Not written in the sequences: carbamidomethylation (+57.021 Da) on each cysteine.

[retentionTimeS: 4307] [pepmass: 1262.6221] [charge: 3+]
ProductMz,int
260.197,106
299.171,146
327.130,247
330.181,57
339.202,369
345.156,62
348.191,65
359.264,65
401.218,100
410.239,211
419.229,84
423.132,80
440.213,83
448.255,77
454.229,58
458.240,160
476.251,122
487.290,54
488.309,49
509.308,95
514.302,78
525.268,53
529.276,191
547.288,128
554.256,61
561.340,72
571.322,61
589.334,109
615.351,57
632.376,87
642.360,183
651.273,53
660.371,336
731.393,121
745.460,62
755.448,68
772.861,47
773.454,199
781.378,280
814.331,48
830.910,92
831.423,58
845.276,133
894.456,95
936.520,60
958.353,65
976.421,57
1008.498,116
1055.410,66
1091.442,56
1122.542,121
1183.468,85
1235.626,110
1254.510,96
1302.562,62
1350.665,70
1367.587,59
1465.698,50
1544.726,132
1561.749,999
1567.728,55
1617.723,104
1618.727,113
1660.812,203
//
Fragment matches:
- y2 +LK, 260.197
- y3 +V, 359.264
- y4 +E, 488.309
- y6 +NE, 731.393
- y7 +Y, 894.456
- y8 +N, 1008.498
- y9 +N, 1122.542
- y10 +L, 1235.626
- y11 +D, 1350.665
- y13 +PN, 1561.749
- y13++, 781.378
- y14 +V, 1660.812
- y14++, 830.910
- b5, 476.251
- b6 +L, 589.334
- b7 +A, 660.371
- b8 +I, 773.454
- b9 +Y, 936.520
- b15, 1617.723
- y13-NH3, 1544.726
- y13-NH3++, 772.861
- b5-H2O, 458.240
- b6-H2O, 571.322
- b7-H2O, 642.360
- b8-H2O, 755.448
- a5, 448.255
- a6, 561.340
- a7, 632.376
- a8, 745.460
- QAV internal, 299.171
- PND internal, 327.130
- ISF-H2O internal, 330.181
- PIQ internal, 339.202
- ISF internal, 348.191
- PIQA internal, 410.239
- SFLA internal, 419.229
- CFD internal, 423.132
- PNDL internal, 440.213
- DPIQ internal, 454.229
- PIQAV internal, 509.308
- PNDLN internal, 554.256
- b15 M+1, 1618.727
Sequence: AGISFLAIYDGSCFDPIQAVVPNDLNNYNEEVLK, almost certain, 99%
Calculated monoisotopic mass: 3784.8294 Da; Bonds covered: 17 of 33; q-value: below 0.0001; Observed mass: 3784.844 Da

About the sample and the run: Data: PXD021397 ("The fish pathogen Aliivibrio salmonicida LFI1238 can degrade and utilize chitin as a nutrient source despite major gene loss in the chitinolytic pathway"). Organism of origin: Aliivibrio salmonicida LFI1238. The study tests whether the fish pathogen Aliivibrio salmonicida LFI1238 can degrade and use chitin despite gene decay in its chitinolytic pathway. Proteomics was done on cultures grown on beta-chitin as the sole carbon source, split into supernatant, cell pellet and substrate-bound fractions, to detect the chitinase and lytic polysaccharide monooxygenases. Sample conditions: strain: LFI1238; medium: minimal medium with 1% beta-chitin as sole carbon source; time: mid-exponential phase. The protease used was trypsin. Data were collected with HCD fragmentation on Q Exactive.